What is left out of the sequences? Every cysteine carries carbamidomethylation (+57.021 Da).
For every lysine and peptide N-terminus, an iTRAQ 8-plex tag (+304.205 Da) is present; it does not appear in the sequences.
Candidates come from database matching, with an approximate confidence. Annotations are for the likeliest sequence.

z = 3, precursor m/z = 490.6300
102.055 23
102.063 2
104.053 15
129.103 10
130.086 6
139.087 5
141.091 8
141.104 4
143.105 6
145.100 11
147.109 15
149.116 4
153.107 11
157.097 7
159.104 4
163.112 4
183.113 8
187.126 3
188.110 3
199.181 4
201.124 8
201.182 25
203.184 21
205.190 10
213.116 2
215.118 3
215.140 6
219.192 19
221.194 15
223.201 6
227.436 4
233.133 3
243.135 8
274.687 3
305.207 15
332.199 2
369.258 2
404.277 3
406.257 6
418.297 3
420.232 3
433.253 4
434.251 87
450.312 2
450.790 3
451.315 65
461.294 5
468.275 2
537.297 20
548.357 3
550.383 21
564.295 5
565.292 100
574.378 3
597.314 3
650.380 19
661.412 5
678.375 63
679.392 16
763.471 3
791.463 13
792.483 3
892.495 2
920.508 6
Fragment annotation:
- y1, 451.315
- y2, 550.383
- b1, 434.251
- b2, 565.292
- b3, 678.375
- b4, 791.463
- b5, 920.508
- y3-18, 661.412
- a1, 406.257
- a2, 537.297
- a3, 650.380
- int. LE, 243.135
- imm. E, 102.055
- imm. M, 104.053
First choice: EMLLEVK - 0.98
Monoisotopic mass: 1468.8785 Da
Intensity explained: 58%
Bonds covered: 6 of 6
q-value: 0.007
Measured neutral mass: 1468.868 Da

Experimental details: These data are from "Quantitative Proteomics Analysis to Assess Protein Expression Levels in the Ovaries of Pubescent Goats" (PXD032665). The sample was obtained from Capra hircus. Sample conditions: strain: Anhui white goat; material: ovary; itraq mix: prepubertal and pubertal ovaries. Peptides were generated by digestion with trypsin. Data were collected on Q Exactive HF.